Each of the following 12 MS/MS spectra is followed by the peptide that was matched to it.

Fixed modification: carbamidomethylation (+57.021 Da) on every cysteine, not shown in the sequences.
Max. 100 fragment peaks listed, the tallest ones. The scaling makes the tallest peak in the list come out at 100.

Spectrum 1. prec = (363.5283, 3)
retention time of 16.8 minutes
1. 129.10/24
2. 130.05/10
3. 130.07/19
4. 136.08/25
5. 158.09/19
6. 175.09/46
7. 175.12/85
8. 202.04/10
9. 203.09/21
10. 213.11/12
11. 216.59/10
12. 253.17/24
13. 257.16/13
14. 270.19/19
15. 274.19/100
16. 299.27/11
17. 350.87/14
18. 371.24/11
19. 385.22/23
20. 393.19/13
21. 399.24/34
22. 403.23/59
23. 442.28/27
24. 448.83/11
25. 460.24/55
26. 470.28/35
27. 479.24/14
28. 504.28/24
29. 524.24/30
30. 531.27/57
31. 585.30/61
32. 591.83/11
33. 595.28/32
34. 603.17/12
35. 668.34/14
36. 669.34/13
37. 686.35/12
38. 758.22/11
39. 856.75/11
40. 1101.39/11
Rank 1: IREADTEVR
Estimated probability: 99%
Precursor error: +0.8 ppm; Share of listed intensity explained: 55%; Cleavages seen: 7 of 8; Taxon: Trichoplusia ni
Assigned peaks: 158.09: y1-NH3 | 175.12: y1 | 253.17: b2-NH3 | 257.16: y2-NH3 | 270.19: b2 | 274.19: y2 | 371.24: a3 | 385.22: y3-H2O | 399.24: b3 | 403.23: y3 | 442.28: a4 | 470.28: b4 | 479.24: y8-H2O²⁺ | 504.28: y4 | 585.30: b5 | 668.34: b6-H2O | 686.35: b6

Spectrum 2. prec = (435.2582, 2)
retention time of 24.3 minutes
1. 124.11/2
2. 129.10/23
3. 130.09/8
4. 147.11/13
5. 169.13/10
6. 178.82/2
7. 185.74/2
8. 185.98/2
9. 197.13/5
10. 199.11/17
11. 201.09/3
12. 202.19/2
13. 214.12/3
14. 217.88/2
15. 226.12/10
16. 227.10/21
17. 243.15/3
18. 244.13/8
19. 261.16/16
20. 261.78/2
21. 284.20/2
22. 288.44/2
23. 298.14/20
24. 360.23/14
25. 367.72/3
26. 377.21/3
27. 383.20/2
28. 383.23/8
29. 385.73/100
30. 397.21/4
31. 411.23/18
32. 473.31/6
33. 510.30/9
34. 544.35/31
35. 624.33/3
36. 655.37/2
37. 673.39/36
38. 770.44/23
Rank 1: VPEAIVNK
Estimated probability: 99%
Precursor error: +0.0 ppm; Share of listed intensity explained: 90%; Cleavages seen: 7 of 7; Taxon: Trichoplusia ni
Assigned peaks: 129.10: y1-H2O | 130.09: y1-NH3 | 147.11: y1 | 169.13: a2 | 197.13: b2 | 199.11: internal PE-CO | 201.09: internal EA | 214.12: internal VN | 227.10: internal PE | 243.15: y2-H2O | 244.13: y2-NH3 | 261.16: y2 | 284.20: internal AIV | 298.14: internal PEA | 360.23: y3 | 377.21: y7-NH3²⁺ | 385.73: y7²⁺ | 397.21: b4 | 411.23: internal PEAI | 473.31: y4 | 510.30: b5 | 544.35: y5 | 673.39: y6 | 770.44: y7

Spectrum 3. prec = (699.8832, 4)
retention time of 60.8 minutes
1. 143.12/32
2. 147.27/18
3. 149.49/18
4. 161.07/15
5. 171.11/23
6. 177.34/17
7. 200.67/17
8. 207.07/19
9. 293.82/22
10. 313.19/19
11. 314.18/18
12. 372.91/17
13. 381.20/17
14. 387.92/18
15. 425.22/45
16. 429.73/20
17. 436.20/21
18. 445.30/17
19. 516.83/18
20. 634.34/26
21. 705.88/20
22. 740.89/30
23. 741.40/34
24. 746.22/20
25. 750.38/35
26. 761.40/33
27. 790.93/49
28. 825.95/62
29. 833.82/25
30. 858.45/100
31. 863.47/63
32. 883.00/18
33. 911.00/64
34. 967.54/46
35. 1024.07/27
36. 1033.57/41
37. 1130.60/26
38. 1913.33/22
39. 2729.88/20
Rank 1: APQQPDLLLGLAVAAAHSGKPPEVFNR
Estimated probability: 90%
Precursor error: -1.6 ppm; Share of listed intensity explained: 62%; Cleavages seen: 11 of 26; Taxon: Trichoplusia ni
Assigned peaks: 143.12: internal LG-CO | 171.11: internal LG | 313.19: internal AVAA | 381.20: y6²⁺ | 425.22: b4 | 429.73: y7²⁺ | 634.34: y11²⁺ | 740.89: y14²⁺ | 741.40: y14²⁺ iso1 | 750.38: b7 | 761.40: y6 | 825.95: y16²⁺ | 858.45: y7 | 863.47: b8 | 911.00: y18²⁺ | 967.54: y19²⁺ | 1033.57: b10 | 1130.60: y10

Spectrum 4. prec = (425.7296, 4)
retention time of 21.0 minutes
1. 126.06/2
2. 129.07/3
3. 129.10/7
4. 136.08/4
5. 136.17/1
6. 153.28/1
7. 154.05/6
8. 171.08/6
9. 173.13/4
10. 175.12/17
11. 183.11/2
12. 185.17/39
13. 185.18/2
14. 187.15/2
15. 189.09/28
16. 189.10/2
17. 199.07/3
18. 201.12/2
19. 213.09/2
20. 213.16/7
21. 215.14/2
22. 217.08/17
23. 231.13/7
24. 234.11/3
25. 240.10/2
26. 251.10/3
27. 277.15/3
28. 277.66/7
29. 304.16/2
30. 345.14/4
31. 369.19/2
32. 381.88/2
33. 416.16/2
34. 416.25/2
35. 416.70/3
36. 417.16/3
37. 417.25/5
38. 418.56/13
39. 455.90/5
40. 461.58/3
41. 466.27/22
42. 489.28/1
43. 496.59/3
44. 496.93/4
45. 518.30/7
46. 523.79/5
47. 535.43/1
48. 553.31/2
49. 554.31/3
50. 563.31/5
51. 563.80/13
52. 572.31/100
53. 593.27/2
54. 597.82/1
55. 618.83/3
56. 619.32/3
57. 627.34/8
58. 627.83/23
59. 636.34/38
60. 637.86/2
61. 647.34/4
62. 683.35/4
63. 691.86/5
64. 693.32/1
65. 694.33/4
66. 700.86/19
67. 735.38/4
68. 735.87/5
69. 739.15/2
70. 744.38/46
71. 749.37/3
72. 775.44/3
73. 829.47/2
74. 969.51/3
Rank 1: VISEQPDRKETLER
Estimated probability: 99%
Precursor error: -0.5 ppm; Share of listed intensity explained: 78%; Cleavages seen: 12 of 13; Taxon: Trichoplusia ni
Assigned peaks: 173.13: internal IS-CO | 175.12: y1 | 183.11: internal IS-H2O | 185.17: a2 | 187.15: internal TL-CO | 189.09: internal SE-CO | 199.07: internal SE-H2O | 201.12: internal IS | 213.09: internal PD | 213.16: b2 | 215.14: internal TL | 217.08: internal SE | 304.16: y2 | 345.14: internal SEQ | 369.19: internal PDR | 381.88: y9³⁺ | 417.25: y3 | 466.27: y7²⁺ | 496.59: y12³⁺ | 496.93: y12³⁺ iso1 | 518.30: y4 | 523.79: y8²⁺ | 563.31: y9-H2O²⁺ | 563.80: y9-NH3²⁺ | 572.31: y9²⁺ | 627.34: y10-H2O²⁺ | 627.83: y10-NH3²⁺ | 636.34: y10²⁺ | 647.34: y5 | 691.86: y11-H2O²⁺ | 700.86: y11²⁺ | 735.38: y12-H2O²⁺ | 735.87: y12-NH3²⁺ | 744.38: y12²⁺ | 775.44: y6

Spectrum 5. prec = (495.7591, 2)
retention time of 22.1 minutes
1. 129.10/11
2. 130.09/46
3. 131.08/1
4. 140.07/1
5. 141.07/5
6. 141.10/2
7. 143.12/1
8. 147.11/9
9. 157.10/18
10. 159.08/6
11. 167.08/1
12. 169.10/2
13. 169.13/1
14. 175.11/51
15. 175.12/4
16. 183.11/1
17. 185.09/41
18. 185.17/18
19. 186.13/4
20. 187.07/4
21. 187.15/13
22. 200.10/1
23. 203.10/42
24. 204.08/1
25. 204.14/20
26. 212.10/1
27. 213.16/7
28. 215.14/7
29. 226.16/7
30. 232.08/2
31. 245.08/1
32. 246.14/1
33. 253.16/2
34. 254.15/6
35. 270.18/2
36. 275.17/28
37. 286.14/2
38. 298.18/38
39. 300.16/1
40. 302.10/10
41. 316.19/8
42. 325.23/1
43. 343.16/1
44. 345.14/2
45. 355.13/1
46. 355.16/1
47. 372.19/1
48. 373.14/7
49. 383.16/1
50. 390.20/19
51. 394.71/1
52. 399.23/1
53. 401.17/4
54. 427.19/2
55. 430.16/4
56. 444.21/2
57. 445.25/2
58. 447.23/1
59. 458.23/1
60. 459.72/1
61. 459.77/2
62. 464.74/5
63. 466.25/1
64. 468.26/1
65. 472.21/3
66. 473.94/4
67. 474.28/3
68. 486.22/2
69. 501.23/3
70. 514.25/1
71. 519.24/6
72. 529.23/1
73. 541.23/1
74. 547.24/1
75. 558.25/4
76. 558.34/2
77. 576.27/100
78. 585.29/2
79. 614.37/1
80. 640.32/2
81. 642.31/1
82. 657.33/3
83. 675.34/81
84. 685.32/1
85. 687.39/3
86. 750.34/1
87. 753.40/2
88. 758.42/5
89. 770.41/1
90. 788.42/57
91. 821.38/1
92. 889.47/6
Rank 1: TTLVGEDAGK
Estimated probability: 99%
Precursor error: +0.7 ppm; Share of listed intensity explained: 86%; Cleavages seen: 9 of 9; Taxon: Trichoplusia ni
Assigned peaks: 129.10: y1-H2O | 130.09: y1-NH3 | 147.11: y1 | 157.10: internal VG | 159.08: internal GE-CO | 175.11: a2 | 185.09: b2-H2O | 185.17: internal LV-CO | 186.13: y2-H2O | 187.07: internal GE | 187.15: internal TL-CO | 203.10: b2 | 204.14: y2 | 213.16: internal LV | 215.14: internal TL | 245.08: internal ED | 270.18: internal LVG | 275.17: y3 | 286.14: internal VGE | 298.18: b3-H2O | 302.10: internal GED | 316.19: b3 | 372.19: y4-H2O | 373.14: internal GEDA | 390.20: y4 | 394.71: y8²⁺ | 399.23: internal LVGE | 401.17: internal VGED | 501.23: y5-H2O | 519.24: y5 | 558.25: y6-H2O | 576.27: y6 | 657.33: y7-H2O | 675.34: y7 | 770.41: y8-H2O | 788.42: y8 | 889.47: y9

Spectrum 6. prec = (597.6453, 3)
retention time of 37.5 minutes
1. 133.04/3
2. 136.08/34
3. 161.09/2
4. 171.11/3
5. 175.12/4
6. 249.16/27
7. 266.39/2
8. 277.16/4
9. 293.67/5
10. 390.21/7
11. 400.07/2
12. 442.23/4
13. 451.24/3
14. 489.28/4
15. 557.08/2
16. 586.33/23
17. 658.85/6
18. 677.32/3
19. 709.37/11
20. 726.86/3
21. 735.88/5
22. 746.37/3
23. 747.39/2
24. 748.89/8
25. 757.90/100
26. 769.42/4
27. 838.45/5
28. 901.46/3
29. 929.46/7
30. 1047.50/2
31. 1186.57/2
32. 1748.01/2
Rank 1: LYPTIRDVSCPVQSR
Estimated probability: 99%
Precursor error: -0.2 ppm; Share of listed intensity explained: 82%; Cleavages seen: 9 of 14; Taxon: Trichoplusia ni
Assigned peaks: 133.04: immonium C(cam) | 136.08: immonium Y | 175.12: y1 | 249.16: a2 | 277.16: b2 | 293.67: y5²⁺ | 390.21: y3 | 489.28: y4 | 586.33: y5 | 658.85: y11²⁺ | 709.37: y12²⁺ | 746.37: y6 | 748.89: y13-H2O²⁺ | 757.90: y13²⁺ | 1047.50: y9 | 1186.57: y10-NH3

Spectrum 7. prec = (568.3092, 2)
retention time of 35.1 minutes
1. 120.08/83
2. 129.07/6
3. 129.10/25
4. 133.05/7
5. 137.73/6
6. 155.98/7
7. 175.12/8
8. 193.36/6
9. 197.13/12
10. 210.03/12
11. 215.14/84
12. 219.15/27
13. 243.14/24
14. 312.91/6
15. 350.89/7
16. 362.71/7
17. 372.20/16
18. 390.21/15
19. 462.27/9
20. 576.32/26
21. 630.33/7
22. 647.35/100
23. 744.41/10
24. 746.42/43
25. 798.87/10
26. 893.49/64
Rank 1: EIFVANTVSR
Estimated probability: 99%
Precursor error: +0.5 ppm; Share of listed intensity explained: 76%; Cleavages seen: 6 of 9; Taxon: Trichoplusia ni
Assigned peaks: 120.08: immonium F | 175.12: y1 | 215.14: a2 | 243.14: b2 | 372.20: b3-H2O | 390.21: b3 | 462.27: y4 | 576.32: y5 | 630.33: y6-NH3 | 647.35: y6 | 746.42: y7 | 893.49: y8

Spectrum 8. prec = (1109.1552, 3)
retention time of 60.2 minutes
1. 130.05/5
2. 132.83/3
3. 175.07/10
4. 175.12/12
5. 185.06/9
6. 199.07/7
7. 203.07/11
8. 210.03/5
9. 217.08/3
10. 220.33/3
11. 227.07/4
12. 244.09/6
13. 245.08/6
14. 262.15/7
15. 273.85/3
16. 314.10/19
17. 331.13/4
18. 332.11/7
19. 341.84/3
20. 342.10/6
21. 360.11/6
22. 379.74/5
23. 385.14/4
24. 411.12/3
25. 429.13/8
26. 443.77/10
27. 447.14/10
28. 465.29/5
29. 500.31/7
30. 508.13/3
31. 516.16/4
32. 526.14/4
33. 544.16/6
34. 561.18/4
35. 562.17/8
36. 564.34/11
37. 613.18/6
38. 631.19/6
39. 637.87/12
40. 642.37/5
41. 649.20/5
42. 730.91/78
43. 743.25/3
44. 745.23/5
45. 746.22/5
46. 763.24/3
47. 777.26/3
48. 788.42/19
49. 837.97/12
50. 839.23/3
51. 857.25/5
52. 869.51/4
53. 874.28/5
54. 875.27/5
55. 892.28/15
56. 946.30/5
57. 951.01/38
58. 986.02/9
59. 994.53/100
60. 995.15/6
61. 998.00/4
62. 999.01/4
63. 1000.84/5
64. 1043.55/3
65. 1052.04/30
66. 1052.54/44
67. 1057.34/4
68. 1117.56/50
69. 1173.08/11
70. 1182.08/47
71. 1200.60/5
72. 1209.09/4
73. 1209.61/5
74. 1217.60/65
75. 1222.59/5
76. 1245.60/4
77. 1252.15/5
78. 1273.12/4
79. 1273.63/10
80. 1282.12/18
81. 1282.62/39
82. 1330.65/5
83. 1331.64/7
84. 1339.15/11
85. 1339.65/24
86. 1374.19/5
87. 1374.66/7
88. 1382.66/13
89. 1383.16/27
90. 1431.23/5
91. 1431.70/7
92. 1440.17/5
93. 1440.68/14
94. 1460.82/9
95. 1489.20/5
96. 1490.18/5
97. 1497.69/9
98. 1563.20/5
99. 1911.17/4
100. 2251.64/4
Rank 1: DSEDDSNEAEMDSPEVDWFQLQVNTLRR
Estimated probability: 99%
Precursor error: -1.2 ppm; Share of listed intensity explained: 83%; Cleavages seen: 21 of 27; Taxon: Trichoplusia ni
Assigned peaks: 175.07: a2 | 175.12: y1 | 185.06: b2-H2O | 199.07: internal SE-H2O | 203.07: b2 | 217.08: internal SE | 227.07: internal ED-H2O | 244.09: internal NE | 245.08: internal ED | 314.10: b3-H2O | 331.13: internal SNE | 332.11: b3 | 342.10: internal EDD-H2O | 360.11: internal EDD | 379.74: y6²⁺ | 429.13: b4-H2O | 443.77: y7²⁺ | 447.14: b4 | 500.31: y8²⁺ | 544.16: b5-H2O | 562.17: b5 | 564.34: y9²⁺ | 631.19: b6-H2O | 637.87: y10²⁺ | 642.37: y5-NH3 | 649.20: b6 | 730.91: y11²⁺ | 745.23: b7-H2O | 746.22: b7-NH3 | 763.24: b7 | 788.42: y12²⁺ | 837.97: y13²⁺ | 869.51: y7-NH3 | 874.28: b8-H2O | 892.28: b8 | 946.30: b9-NH3 | 951.01: y15²⁺ | 986.02: y16-NH3²⁺ | 994.53: y16²⁺ | 1052.04: y17²⁺ | 1052.54: y17²⁺ iso1 | 1117.56: y18²⁺ | 1173.08: y19-H2O²⁺ | 1182.08: y19²⁺ | 1209.09: y20-NH3²⁺ | 1217.60: y20²⁺ | 1273.12: y21-H2O²⁺ | 1273.63: y21-H2O²⁺ iso1 | 1282.12: y21²⁺ | 1282.62: y21²⁺ iso1 | 1339.15: y22²⁺ | 1339.65: y22²⁺ iso1 | 1382.66: y23²⁺ | 1383.16: y23²⁺ iso1 | 1440.17: y24²⁺ | 1440.68: y24²⁺ iso1 | 1460.82: y11 | 1497.69: y25²⁺

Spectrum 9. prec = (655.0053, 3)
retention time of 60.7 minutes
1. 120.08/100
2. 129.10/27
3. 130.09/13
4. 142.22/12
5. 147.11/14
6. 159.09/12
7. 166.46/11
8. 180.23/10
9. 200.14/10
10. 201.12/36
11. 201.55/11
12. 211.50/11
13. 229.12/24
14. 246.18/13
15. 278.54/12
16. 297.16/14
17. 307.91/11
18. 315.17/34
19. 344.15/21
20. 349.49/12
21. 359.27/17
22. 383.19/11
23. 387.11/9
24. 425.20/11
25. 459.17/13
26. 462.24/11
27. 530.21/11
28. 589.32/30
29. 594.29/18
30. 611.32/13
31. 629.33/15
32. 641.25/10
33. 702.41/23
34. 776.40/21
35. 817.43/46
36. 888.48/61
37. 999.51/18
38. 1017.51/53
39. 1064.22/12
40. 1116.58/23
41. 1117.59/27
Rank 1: ISNLSNFAVEADLDDLVK
Estimated probability: 99%
Precursor error: -0.3 ppm; Share of listed intensity explained: 78%; Cleavages seen: 13 of 17; Taxon: Trichoplusia ni
Assigned peaks: 120.08: immonium F | 129.10: y1-H2O | 130.09: y1-NH3 | 147.11: y1 | 201.12: b2 | 229.12: internal VE | 246.18: y2 | 297.16: b3-H2O | 315.17: b3 | 344.15: internal DLD | 359.27: y3 | 459.17: internal DLDD | 462.24: internal LSNF | 589.32: y5 | 611.32: b6-H2O | 629.33: b6 | 702.41: y6 | 776.40: b7 | 817.43: y7 | 888.48: y8 | 999.51: y9-H2O | 1017.51: y9 | 1116.58: y10 | 1117.59: y10 iso1

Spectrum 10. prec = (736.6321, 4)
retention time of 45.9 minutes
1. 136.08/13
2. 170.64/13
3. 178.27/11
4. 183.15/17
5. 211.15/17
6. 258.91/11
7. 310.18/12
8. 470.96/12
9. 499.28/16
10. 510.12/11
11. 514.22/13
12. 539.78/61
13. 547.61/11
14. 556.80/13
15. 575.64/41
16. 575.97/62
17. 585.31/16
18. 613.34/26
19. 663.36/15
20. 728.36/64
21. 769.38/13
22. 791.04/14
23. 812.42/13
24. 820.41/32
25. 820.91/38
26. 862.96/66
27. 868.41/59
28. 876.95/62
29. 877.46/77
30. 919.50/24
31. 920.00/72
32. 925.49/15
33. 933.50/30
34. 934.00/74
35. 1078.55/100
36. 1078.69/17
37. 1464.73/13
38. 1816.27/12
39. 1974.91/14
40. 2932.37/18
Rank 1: LRDLDDSRPKQEEGLLPLNTDDIYK
Estimated probability: 90%
Precursor error: +0.3 ppm; Share of listed intensity explained: 47%; Cleavages seen: 7 of 24; Taxon: Trichoplusia ni
Assigned peaks: 136.08: immonium Y | 310.18: y2 | 539.78: y9²⁺ | 613.34: b5 | 728.36: b6 | 820.41: b14²⁺ | 820.91: b14²⁺ iso1 | 868.41: y7 | 876.95: b15²⁺ | 877.46: b15²⁺ iso1 | 933.50: b16²⁺ | 1078.55: y9

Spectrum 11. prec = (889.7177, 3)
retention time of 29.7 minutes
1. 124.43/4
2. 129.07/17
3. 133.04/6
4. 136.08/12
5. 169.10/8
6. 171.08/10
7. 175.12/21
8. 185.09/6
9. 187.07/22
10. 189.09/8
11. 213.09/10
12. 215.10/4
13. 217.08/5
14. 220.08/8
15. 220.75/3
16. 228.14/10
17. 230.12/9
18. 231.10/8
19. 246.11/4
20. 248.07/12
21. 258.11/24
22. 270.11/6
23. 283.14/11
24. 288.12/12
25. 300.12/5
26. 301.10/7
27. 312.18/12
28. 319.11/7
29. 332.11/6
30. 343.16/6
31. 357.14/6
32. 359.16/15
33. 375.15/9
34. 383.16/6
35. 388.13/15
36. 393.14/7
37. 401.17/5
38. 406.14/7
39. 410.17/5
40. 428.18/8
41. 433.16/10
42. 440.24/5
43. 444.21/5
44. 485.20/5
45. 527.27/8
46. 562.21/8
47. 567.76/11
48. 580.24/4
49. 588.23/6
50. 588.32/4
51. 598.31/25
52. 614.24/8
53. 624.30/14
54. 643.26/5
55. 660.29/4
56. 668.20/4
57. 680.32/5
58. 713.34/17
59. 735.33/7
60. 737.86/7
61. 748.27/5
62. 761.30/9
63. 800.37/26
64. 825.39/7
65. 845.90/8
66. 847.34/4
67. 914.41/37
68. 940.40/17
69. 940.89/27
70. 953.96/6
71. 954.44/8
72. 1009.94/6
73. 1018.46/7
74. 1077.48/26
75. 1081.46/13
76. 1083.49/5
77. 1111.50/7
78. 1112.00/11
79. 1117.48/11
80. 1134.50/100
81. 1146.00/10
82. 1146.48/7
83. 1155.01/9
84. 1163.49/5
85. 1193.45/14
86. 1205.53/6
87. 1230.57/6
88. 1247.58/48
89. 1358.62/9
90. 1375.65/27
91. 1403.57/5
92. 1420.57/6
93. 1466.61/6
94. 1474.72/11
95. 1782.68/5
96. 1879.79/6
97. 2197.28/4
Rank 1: AGETSGEETDTDVQLGYNSDASQHR
Estimated probability: 99%
Precursor error: -0.6 ppm; Share of listed intensity explained: 72%; Cleavages seen: 20 of 24; Taxon: Trichoplusia ni
Assigned peaks: 129.07: b2 | 136.08: immonium Y | 171.08: internal TS-H2O | 175.12: y1 | 187.07: internal GE | 189.09: internal TS | 213.09: internal ET-H2O | 215.10: internal DV | 217.08: internal TD | 228.14: internal VQ | 230.12: a3 | 231.10: internal ET | 246.11: internal TSG | 258.11: b3 | 270.11: internal GET-H2O | 288.12: internal GET | 312.18: y2 | 332.11: internal DTD | 343.16: internal DVQ | 359.16: b4 | 375.15: internal GETS | 428.18: b5-H2O | 433.16: internal TDTD | 440.24: y3 | 444.21: internal TDVQ | 485.20: b6-H2O | 527.27: y4 | 567.76: y10²⁺ | 598.31: y5 | 614.24: b7-H2O | 624.30: y11²⁺ | 713.34: y6 | 737.86: y13²⁺ | 761.30: b8 | 800.37: y7 | 845.90: y15²⁺ | 914.41: y8 | 1009.94: y18-NH3²⁺ | 1018.46: y18²⁺ | 1077.48: y9 | 1111.50: y20²⁺ | 1112.00: y20²⁺ iso1 | 1117.48: y10-NH3 | 1134.50: y10 | 1146.00: y21-H2O²⁺ | 1146.48: y21-NH3²⁺ | 1155.01: y21²⁺ | 1193.45: b12 | 1205.53: y22²⁺ | 1230.57: y11-NH3 | 1247.58: y11 | 1358.62: y12-NH3 | 1375.65: y12 | 1403.57: b14-NH3 | 1420.57: b14 | 1474.72: y13

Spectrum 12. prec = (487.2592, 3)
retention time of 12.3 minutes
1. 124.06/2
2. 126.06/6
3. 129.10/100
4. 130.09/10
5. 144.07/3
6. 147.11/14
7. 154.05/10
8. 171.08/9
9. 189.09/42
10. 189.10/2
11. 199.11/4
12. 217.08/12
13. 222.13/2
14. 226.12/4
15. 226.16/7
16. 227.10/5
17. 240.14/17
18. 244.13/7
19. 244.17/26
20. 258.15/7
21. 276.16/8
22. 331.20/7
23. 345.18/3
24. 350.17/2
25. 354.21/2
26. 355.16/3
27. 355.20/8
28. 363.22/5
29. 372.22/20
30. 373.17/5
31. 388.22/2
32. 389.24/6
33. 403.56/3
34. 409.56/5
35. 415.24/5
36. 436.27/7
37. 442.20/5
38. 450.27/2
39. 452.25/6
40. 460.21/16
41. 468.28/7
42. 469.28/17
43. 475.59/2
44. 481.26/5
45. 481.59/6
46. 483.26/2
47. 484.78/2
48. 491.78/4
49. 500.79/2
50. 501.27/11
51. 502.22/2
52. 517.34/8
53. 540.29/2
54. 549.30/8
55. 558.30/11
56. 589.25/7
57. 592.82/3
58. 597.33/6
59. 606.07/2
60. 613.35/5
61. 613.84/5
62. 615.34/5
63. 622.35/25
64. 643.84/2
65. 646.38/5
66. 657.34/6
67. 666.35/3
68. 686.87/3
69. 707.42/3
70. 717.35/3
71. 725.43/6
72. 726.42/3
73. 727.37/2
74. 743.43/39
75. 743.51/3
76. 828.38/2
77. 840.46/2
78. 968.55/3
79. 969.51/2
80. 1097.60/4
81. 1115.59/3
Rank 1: SEKDEKPEKLEK
Estimated probability: 99%
Precursor error: -0.6 ppm; Share of listed intensity explained: 74%; Cleavages seen: 11 of 11; Taxon: Trichoplusia ni
Assigned peaks: 129.10: y1-H2O | 130.09: y1-NH3 | 147.11: y1 | 189.09: a2 | 199.11: internal PE-CO | 217.08: b2 | 226.16: internal KP | 227.10: internal PE | 244.13: internal KD | 258.15: y2-H2O | 276.16: y2 | 345.18: b3 | 350.17: b6-H2O²⁺ | 355.16: internal EKD-H2O | 355.20: internal EKP | 363.22: y6-H2O²⁺ | 372.22: y6²⁺ | 373.17: internal EKD | 389.24: y3 | 415.24: y10³⁺ | 436.27: y7²⁺ | 442.20: b4-H2O | 460.21: b4 | 468.28: internal PEKL | 481.26: parent-H2O³⁺ | 481.59: parent-NH3³⁺ | 491.78: y8-H2O²⁺ | 500.79: y8²⁺ | 501.27: internal KDEK | 502.22: internal EKDE | 517.34: y4 | 549.30: y9-H2O²⁺ | 558.30: y9²⁺ | 589.25: b5 | 592.82: b10²⁺ | 597.33: internal PEKLE | 613.35: y10-H2O²⁺ | 613.84: y10-NH3²⁺ | 622.35: y10²⁺ | 646.38: y5 | 657.34: b11²⁺ | 686.87: y11²⁺ | 717.35: b6 | 725.43: y6-H2O | 743.43: y6 | 1097.60: y9-H2O | 1115.59: y9

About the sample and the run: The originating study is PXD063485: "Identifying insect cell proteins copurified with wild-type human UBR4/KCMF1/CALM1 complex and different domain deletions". Sampled organism(s): Trichoplusia ni. The sample: strain: High Five cells; material: purified recombinant human UBR4/KCMF1/CALM1 complex with copurified insect proteins; extract: HisTrap affinity and size-exclusion purification. Proteolysis: trypsin. Fragmentation: HCD; instrument: Orbitrap Exploris 480.